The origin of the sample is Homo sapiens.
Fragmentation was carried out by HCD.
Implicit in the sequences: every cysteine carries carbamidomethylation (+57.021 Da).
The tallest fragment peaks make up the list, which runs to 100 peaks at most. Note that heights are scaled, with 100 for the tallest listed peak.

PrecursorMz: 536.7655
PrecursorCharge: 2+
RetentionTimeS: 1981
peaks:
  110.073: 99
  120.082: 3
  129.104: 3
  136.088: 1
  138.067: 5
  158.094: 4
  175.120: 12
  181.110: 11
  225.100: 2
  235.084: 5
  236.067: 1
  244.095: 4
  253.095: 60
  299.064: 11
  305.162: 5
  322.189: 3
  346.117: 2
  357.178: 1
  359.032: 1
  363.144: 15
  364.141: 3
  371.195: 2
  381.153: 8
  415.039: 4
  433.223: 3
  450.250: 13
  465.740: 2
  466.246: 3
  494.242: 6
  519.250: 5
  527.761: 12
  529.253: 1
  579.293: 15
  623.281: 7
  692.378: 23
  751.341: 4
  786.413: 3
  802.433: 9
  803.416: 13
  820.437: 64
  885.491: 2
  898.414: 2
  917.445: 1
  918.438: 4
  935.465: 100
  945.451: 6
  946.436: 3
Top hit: HDQLEQFR
Match probability: 99%
Alternative assignments: none found
Modified residues: none; Chemical formula: C46H69N15O15; Mass error: +6.2 ppm; Explained intensity: 89%; Measured neutral mass: 1071.516 Da
Explained peaks: {"110.073": "imm. H", "120.082": "imm. F", "158.094": "y1-NH3", "175.120": "y1", "225.100": "a2", "235.084": "b2-H2O", "244.095": "DQ internal", "253.095": "b2", "305.162": "y2-NH3", "322.189": "y2", "357.178": "DQL internal", "363.144": "b3-H2O", "371.195": "QLE internal", "381.153": "b3", "433.223": "y3-NH3", "450.250": "y3", "466.246": "a4", "494.242": "b4", "527.761": "precursor-H2O++", "579.293": "y4", "623.281": "b5", "692.378": "y5", "751.341": "b6", "802.433": "y6-H2O", "803.416": "y6-NH3", "820.437": "y6", "898.414": "b7", "917.445": "y7-H2O", "918.438": "y7-NH3", "935.465": "y7"}